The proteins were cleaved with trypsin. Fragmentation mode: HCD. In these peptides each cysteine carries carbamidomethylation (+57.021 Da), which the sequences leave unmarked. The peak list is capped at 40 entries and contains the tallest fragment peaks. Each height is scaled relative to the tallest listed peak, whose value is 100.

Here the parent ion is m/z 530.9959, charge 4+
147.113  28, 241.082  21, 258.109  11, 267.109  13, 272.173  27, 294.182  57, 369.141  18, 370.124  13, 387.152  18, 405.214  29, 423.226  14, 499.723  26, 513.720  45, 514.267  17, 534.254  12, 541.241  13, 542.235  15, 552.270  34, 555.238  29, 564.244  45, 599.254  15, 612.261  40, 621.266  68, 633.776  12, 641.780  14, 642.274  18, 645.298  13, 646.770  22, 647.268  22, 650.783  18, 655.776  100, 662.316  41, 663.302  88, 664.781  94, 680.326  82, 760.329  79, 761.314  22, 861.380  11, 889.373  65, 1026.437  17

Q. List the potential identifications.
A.
#1 LRDEMDEHTNSIQEEFK	firm

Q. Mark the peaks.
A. 147.11 -> y1 +K, 294.18 -> y2 +F, 423.23 -> y3 +E, 552.27 -> y4 +E, 680.33 -> y5 +Q, 514.27 -> b4, 645.30 -> b5 +M, 760.33 -> b6 +D, 889.37 -> b7 +E, 1026.44 -> b8 +H, 513.72 -> b8++, 564.24 -> b9++ +T, 621.27 -> b10++ +N, 664.78 -> b11++ +S, 405.21 -> y3-H2O, 534.25 -> y4-H2O, 662.32 -> y5-H2O, 663.30 -> y5-NH3, 555.24 -> b9-H2O++, 612.26 -> b10-H2O++, 655.78 -> b11-H2O++, 861.38 -> a7, 258.11 -> int. QE, 267.11 -> int. EH, 369.14 -> int. QEE-H2O, 387.15 -> int. QEE

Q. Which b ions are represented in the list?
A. b4, b5, b6, b7, b8, b9, b10 and b11.

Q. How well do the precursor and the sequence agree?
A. The mass error is +3.0 ppm, as the calculated m/z is 530.9943.